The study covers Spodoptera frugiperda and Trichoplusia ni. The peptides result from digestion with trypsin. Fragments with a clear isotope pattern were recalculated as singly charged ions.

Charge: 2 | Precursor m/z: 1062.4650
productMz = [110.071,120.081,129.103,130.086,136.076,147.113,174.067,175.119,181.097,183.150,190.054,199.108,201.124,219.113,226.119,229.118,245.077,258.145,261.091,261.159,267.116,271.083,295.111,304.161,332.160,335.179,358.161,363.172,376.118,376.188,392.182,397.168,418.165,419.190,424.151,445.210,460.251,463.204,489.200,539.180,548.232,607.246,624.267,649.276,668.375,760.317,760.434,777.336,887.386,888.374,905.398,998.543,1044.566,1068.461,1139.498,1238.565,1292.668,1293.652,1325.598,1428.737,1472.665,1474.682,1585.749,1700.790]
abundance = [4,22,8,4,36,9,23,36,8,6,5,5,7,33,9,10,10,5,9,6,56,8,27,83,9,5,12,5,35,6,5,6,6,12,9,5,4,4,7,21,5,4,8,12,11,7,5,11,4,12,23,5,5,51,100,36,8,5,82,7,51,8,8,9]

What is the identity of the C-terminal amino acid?
Arginine, R.

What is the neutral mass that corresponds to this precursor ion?
By the relation M = (m/z − 1.00728) × 2, M is 2122.915 Da.

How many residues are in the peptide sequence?
17 residues.

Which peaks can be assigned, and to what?
120.081	imm(F)
136.076	imm(Y)
175.119	y1
201.124	internal DL-CO
229.118	internal DL
245.077	internal ED
258.145	internal SVA
261.091	internal ME
261.159	internal LF
267.116	a2
295.111	b2
304.161	y2
358.161	internal EDL
363.172	internal AYQ
376.118	internal MED
376.188	internal DLF
419.190	y3
424.151	b3
489.200	internal MEDL
539.180	b4
548.232	y4
649.276	y5
760.317	y6-NH3
777.336	y6
887.386	y7-H2O
888.374	y7-NH3
905.398	y7
1068.461	y8
1139.498	y9
1238.565	y10
1325.598	y11
1472.665	y12
1585.749	y13
1700.790	y14

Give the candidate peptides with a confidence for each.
{"YMEDLFSVAYQQTEDER": "99%"}

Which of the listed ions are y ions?
y1, y2, y3, y4, y5, y6, y7, y8, y9, y10, y11, y12, y13 and y14.

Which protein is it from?
Serine/arginine repetitive matrix protein 1 (LOC118274723, A0A9R0DCP7, Spodoptera frugiperda), residues 22 to 38; it is shared, with other genes numbering 1.

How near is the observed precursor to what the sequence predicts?
m/z calculated: 1062.4650. Resulting error: 0.0 ppm.

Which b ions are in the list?
b2, b3 and b4.